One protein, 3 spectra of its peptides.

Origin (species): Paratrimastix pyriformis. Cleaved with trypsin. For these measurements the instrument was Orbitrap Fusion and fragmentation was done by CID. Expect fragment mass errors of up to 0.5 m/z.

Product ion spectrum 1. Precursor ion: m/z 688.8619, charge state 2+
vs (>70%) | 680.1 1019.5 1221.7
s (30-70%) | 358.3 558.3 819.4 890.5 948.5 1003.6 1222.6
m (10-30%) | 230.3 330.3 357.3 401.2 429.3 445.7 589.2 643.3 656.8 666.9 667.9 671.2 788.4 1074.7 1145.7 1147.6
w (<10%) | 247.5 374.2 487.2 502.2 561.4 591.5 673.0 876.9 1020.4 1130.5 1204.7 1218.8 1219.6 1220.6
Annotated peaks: 374.2 y4 | 487.2 y5 | 558.3 y6 | 788.4 y8 | 948.5 y9 | 1019.5 y10 | 358.3 b1 | 429.3 b2 | 589.2 b3 | 819.4 b5 | 890.5 b6 | 1003.6 b7 | 1074.7 b8 | 1145.7 b9 | 357.3 y4-NH3 | 330.3 a1 | 401.2 a2 | 561.4 a3 | 680.1 precursor-H2O++ | 1020.4 y10 isotope
Peptide call: (tmt)-QAC(cam)TEALAAGR
Probability: 99%

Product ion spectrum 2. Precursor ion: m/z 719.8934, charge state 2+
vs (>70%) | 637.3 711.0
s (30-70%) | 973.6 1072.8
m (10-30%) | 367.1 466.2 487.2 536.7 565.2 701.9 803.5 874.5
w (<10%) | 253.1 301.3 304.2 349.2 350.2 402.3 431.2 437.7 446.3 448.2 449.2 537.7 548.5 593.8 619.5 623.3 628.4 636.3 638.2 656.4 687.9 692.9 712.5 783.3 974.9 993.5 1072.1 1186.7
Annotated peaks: 253.1 y2 | 367.1 y3 | 466.2 y4 | 565.2 y5 | 636.3 y6 | 783.3 y7 | 446.3 b2 | 656.4 b4 | 803.5 b5 | 874.5 b6 | 973.6 b7 | 1072.8 b8 | 1186.7 b9 | 349.2 y3-H2O | 448.2 y4-H2O | 628.4 a4 | 711.0 precursor-H2O++
Peptide call: (tmt)-TDPLFAVVNSF
Probability: 99%

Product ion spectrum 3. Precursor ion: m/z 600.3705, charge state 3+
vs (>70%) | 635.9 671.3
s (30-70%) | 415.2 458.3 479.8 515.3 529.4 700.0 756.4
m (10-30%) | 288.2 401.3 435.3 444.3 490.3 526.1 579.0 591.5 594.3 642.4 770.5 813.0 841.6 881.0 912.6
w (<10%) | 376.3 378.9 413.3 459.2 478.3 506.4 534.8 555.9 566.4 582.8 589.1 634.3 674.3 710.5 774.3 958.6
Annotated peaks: 288.2 y2 | 401.3 y3 | 458.3 y4 | 529.4 y5 | 642.4 y6 | 770.5 y7 | 841.6 y8 | 912.6 y9 | 774.3 b6 | 444.3 b7++ | 958.6 b8 | 479.8 b8++ | 635.9 b11++ | 671.3 b12++ | 813.0 b15++ | 506.4 b9-H2O++ | 515.3 b3 or b9++ | 756.4 b14++ or b6-H2O | 594.3 precursor-H2O+++ | 459.2 y4 isotope
Peptide call: (tmt)-TALSATIAAQLAGILR
Probability: 99%

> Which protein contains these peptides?
Highly reducing polyketide synthase sdnO (PAPYR_8743, A0ABQ8UFG9).